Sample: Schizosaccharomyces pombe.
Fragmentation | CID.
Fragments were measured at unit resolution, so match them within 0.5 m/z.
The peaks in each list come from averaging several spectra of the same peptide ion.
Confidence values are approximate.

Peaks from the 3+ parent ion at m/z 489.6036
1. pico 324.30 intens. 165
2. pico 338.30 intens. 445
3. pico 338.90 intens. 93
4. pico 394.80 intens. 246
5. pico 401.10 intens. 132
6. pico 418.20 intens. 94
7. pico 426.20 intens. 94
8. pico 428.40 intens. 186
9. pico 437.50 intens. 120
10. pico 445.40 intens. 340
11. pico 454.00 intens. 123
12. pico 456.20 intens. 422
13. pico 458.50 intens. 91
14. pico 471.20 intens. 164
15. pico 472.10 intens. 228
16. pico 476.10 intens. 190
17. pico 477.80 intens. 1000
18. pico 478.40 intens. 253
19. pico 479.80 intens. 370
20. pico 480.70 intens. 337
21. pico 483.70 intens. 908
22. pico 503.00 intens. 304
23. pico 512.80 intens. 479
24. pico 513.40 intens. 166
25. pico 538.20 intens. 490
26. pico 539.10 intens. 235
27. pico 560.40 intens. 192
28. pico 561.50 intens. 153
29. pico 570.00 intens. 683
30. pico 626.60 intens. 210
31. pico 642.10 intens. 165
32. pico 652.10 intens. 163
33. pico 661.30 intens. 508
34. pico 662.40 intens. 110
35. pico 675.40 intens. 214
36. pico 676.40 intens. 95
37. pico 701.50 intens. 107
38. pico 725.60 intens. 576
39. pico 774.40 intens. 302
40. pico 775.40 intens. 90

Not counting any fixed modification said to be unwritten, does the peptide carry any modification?
No, nothing to report.

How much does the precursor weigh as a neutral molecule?
1465.789 Da = 3 × (m/z − 1.00728).

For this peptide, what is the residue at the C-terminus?
The residue is lysine (K).

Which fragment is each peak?
445.40 y4, 560.40 y5 +D, 774.40 y7 +IT, 456.20 y8²⁺ +H, 512.80 y9²⁺ +I, 570.00 y10²⁺ +N, 626.60 y11²⁺ +L, 418.20 y11³⁺, 426.20 b4-NH3, 652.10 b12-H2O²⁺, 661.30 y6 or b12²⁺, 483.70 precursor-H2O³⁺, 775.40 y7 isotope

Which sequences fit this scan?
* QSLNIHITDAINK: almost certain

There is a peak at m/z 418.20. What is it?
m/z 418.20 = y11³⁺; the last 11 residues (LNIHITDAINK), charge 3+.

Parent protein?
Uncharacterized protein C16G5.07c (SPBC16G5.07c, O60121), residues 166 to 178.

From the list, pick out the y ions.
y4, y5, y7, y8, y9, y10 and y11.